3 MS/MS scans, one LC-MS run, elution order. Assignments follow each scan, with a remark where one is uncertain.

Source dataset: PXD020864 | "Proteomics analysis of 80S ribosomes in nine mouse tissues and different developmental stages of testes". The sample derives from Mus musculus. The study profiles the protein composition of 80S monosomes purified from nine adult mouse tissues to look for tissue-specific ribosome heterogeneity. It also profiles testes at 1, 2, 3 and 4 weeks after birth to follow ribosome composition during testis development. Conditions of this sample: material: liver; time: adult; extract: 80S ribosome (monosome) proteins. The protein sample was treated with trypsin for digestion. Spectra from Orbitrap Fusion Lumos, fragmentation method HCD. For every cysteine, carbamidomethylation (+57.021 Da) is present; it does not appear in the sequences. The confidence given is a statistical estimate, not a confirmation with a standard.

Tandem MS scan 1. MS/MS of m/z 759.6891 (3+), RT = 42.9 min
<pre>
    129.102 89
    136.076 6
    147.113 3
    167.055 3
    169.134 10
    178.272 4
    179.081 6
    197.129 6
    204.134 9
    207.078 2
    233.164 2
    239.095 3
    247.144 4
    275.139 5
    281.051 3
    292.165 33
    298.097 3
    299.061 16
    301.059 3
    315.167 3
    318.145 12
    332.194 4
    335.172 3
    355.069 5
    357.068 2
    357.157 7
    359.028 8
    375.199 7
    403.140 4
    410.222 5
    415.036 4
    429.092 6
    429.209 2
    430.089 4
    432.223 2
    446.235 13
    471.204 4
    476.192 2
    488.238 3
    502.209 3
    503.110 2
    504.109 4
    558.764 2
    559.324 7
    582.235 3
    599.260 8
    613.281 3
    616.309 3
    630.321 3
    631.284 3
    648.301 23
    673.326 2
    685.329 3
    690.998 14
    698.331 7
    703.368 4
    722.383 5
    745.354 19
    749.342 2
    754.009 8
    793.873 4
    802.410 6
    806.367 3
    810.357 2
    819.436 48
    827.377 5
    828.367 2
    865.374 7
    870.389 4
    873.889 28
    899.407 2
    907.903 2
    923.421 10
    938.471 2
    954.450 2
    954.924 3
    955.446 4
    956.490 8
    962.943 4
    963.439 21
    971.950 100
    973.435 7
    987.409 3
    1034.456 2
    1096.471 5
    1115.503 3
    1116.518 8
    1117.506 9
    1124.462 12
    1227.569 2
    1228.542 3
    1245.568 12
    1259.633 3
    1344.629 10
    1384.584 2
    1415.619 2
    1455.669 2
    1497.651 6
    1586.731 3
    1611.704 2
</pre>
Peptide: YK(carb)PVCNQVECHPYLNQGK
Estimated confidence: tentative
Lower-ranked matches: (carb)-YKPVCNQVECHPYLNQGK, tentative
The fragments leave the site open.
Protein's organism: Mus musculus
Peak labels (first sequence): {"129.102": "y1-H2O", "136.076": "imm. Y", "147.113": "y1", "169.134": "int. PV-CO", "197.129": "int. PV", "204.134": "y2", "298.097": "int. CH", "315.167": "y3-NH3", "318.145": "b2-NH3", "332.194": "y3", "335.172": "b2", "357.157": "int. PVC", "403.140": "int. CNQ", "410.222": "y7 2+", "429.209": "y4-NH3", "432.223": "b3", "446.235": "y4", "471.204": "int. PVCN", "502.209": "int. VCNQ", "558.764": "y9 2+", "559.324": "y5", "599.260": "int. PVCNQ", "616.309": "int. PYLNQ", "648.301": "y16 3+", "673.326": "int. PYLNQG", "698.331": "int. PVCNQV", "722.383": "y6", "754.009": "parent-NH3 3+", "793.873": "y13 2+", "802.410": "y7-NH3", "819.436": "y7", "865.374": "y14-NH3 2+", "873.889": "y14 2+", "907.903": "b14-NH3 2+", "923.421": "y15 2+", "956.490": "y8", "962.943": "y16-H2O 2+", "963.439": "y16-NH3 2+", "971.950": "y16 2+", "973.435": "b15 2+", "1116.518": "y9", "1227.569": "y10-H2O", "1228.542": "y10-NH3", "1245.568": "y10", "1344.629": "y11", "1455.669": "y12-NH3", "1586.731": "y13"}

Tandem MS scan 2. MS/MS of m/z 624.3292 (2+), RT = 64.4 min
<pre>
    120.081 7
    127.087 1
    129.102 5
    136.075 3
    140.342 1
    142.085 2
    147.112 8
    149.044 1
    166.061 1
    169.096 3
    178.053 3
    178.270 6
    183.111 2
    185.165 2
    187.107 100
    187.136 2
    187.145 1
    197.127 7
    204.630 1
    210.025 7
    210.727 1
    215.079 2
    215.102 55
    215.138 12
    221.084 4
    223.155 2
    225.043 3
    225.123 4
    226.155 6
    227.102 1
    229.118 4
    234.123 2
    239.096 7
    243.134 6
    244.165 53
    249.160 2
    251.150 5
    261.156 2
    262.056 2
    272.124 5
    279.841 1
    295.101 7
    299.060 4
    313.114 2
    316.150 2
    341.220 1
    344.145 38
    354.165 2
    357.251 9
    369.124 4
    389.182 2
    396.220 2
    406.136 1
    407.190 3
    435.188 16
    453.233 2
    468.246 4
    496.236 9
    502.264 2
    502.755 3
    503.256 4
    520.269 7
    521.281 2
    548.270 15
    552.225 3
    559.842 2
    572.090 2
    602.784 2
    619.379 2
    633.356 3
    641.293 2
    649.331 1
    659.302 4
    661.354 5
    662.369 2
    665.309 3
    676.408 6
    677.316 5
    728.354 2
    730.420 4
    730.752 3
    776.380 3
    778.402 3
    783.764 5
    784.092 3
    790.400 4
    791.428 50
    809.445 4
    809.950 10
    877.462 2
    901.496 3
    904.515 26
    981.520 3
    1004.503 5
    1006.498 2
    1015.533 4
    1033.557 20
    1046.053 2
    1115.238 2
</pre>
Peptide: DVELN(deam)GVYIPK
Estimated confidence: firm
Lower-ranked matches: none in contention
Modifications: deamidation on N5; Calculated mass: 1246.6445 Da; Mass error: -0.5 ppm; Bond coverage: 9 of 10; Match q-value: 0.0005
Peak labels: {"129.102": "y1-H2O", "136.075": "imm. Y", "147.112": "y1", "187.107": "a2", "215.102": "b2", "215.138": "int. EL-CO", "225.123": "int. EL-H2O", "226.155": "y2-H2O", "229.118": "int. VE", "243.134": "int. EL", "244.165": "y2", "272.124": "int. N(deam)GV", "316.150": "a3", "344.145": "b3", "357.251": "y3", "396.220": "y7 2+", "435.188": "int. N(deam)GVY", "619.379": "y5", "676.408": "y6", "728.354": "b7", "791.428": "y7", "904.515": "y8", "1004.503": "b9", "1015.533": "y9-H2O", "1033.557": "y9"}

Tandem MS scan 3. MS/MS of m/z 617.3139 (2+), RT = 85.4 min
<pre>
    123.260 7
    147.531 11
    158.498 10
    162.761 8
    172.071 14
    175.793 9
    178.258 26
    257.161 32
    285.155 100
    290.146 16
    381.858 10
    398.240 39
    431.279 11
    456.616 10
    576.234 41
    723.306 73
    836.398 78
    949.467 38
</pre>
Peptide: (carb)-AGLILFGNDDR
Estimated confidence: good
Lower-ranked matches: none in contention
Modifications: carbamylation on the N-terminus; Calculated mass: 1232.6150 Da; Mass error: -1.4 ppm; Bond coverage: 6 of 10; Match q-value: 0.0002; Protein's organism: Mus musculus
Peak labels: {"172.071": "b2", "257.161": "a3", "285.155": "b3", "290.146": "y2", "398.240": "b4", "576.234": "y5", "723.306": "y6", "836.398": "y7", "949.467": "y8"}